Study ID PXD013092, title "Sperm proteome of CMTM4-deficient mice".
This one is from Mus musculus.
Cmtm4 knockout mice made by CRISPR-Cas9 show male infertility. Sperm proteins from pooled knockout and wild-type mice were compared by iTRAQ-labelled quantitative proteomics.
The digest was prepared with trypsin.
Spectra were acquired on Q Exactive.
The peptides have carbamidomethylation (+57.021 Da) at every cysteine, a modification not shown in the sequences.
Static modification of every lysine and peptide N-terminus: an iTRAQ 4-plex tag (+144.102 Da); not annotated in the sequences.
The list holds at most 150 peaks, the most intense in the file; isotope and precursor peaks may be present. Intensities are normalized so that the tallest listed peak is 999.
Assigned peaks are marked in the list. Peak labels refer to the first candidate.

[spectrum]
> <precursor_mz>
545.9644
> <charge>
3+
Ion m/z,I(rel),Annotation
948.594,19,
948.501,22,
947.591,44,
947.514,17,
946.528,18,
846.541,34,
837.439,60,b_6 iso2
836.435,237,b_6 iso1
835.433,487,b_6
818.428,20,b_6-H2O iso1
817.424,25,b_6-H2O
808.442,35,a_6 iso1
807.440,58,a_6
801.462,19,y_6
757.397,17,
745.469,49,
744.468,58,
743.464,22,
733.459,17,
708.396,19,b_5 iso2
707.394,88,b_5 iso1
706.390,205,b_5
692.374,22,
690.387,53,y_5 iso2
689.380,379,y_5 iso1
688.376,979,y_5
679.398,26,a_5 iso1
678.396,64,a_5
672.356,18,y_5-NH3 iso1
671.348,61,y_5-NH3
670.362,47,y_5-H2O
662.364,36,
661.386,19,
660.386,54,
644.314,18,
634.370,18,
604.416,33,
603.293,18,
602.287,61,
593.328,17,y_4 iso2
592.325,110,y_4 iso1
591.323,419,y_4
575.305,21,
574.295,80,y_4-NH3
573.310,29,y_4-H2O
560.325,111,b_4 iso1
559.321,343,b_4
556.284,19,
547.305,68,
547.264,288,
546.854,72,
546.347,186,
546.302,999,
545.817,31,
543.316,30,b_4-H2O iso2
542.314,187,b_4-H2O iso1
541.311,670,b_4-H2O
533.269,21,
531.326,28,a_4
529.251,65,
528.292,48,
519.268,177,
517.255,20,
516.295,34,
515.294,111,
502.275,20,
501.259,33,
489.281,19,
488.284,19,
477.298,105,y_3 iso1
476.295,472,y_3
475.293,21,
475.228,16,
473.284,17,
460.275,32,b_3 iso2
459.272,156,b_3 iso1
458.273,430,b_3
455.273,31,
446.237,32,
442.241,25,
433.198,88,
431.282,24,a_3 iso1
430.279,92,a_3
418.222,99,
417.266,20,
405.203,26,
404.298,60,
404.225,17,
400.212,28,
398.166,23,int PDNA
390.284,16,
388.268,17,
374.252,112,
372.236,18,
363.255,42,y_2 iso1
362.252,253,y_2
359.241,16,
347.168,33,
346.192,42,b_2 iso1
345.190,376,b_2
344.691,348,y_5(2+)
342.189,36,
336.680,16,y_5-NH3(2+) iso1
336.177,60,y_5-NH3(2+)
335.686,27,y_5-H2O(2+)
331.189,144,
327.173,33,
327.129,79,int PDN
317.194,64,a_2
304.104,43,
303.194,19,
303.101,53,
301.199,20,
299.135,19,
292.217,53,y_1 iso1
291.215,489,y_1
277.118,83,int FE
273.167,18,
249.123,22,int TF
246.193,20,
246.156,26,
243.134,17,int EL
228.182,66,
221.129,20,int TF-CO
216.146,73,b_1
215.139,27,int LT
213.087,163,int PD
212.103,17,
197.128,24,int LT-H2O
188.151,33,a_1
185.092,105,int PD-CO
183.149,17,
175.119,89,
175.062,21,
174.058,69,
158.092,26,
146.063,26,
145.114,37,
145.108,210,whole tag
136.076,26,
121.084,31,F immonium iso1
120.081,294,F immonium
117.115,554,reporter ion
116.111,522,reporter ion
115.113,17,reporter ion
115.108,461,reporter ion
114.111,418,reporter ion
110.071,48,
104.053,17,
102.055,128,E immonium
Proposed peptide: AELTFELPDNAK (99%)
Mods: only the fixed ones
Molecular formula: C68[13C]6H118N16[15N]2O23
Theoretical neutral mass: 1634.8759 Da
Error: -2.8 ppm
Source protein: Transmembrane emp24 domain-containing protein 3 (Tmed3, Q78IS1)
Protein positions: 31-42
Termini: one end was not made by the enzyme